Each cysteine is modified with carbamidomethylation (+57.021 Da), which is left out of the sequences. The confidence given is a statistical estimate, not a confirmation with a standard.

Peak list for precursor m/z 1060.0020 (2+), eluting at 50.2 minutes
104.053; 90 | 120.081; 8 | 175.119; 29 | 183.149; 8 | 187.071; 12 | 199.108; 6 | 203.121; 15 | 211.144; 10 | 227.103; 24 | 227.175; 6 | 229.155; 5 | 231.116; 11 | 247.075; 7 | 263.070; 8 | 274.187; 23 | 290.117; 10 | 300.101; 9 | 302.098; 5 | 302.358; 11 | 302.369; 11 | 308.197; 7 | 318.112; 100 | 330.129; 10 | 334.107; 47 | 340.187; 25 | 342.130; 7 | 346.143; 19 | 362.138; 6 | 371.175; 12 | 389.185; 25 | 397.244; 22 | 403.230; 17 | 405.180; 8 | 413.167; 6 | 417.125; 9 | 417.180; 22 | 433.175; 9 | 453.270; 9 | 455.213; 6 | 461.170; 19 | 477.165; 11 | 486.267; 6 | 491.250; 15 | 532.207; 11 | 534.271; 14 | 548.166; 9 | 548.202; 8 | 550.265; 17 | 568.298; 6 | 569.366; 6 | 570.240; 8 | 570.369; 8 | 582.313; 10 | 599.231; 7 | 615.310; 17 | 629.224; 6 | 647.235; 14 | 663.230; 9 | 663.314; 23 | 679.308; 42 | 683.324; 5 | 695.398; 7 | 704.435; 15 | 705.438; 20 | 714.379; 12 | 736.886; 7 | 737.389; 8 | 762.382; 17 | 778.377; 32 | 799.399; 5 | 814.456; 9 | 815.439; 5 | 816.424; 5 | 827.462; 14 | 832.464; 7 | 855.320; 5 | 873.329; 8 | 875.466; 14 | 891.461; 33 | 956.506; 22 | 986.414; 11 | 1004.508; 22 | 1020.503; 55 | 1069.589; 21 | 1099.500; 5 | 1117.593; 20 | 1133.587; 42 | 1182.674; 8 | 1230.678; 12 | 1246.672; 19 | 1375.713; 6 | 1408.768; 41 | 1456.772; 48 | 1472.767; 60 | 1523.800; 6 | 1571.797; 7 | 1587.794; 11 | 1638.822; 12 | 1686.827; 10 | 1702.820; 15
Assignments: 175.119 is y1 +R, 274.187 is y2 +V, 403.230 is y3 +E, 550.265 is y4 +M[Oxidation], 679.308 is y5 +E, 778.377 is y6 +V, 891.461 is y7 +L, 1020.503 is y8 +E, 1133.587 is y9 +L, 1246.672 is y10 +L, 1375.713 is y11 +E, 1472.767 is y12 +P, 736.886 is y12++, 1587.794 is y13 +D, 1702.820 is y14 +D, 187.071 is b2 +AD, 318.112 is b3 +M, 417.180 is b4 +V, 532.207 is b5 +D, 647.235 is b6 +D, 873.329 is b8 +PE, 986.414 is b9 +L, 1099.500 is b10 +L, 486.267 is y4-CH4SO, 615.310 is y5-CH4SO, 714.379 is y6-CH4SO, 827.462 is y7-CH4SO, 956.506 is y8-CH4SO, 1069.589 is y9-CH4SO, 1182.674 is y10-CH4SO, 1408.768 is y12-CH4SO, 1523.800 is y13-CH4SO, 1638.822 is y14-CH4SO, 300.101 is b3-H2O, 629.224 is b6-H2O, 855.320 is b8-H2O, 290.117 is a3, 389.185 is a4, 199.108 is int(PE-CO), 203.121 is int(MV-CO), 227.103 is int(PE), 227.175 is int(LL), 231.116 is int(MV), 247.075 is int(DM), 330.129 is int(VDD), 340.187 is int(PEL), 342.130 is int(DPE), 346.143 is int(DMV), 453.270 is int(PELL), 455.213 is int(DPEL), 461.170 is int(DMVD), 582.313 is int(PELLE), 695.398 is int(PELLEL), 104.053 is immonium M, 737.389 is y12++ iso1
Interpretation: ADMVDDPELLELVEM[Oxidation]EVR
Conf.: high, 99%
Elemental formula: C89H147N21O34S2; Theoretical neutral mass: 2117.9861 Da; Cleavages seen: 16 of 17; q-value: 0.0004; Taxon: Legionella pneumophila

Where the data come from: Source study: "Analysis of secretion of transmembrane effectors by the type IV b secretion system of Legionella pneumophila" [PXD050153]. organism=Legionella pneumophila. Enzyme used for proteolysis: trypsin. Note that the data were acquired on Q Exactive with HCD fragmentation.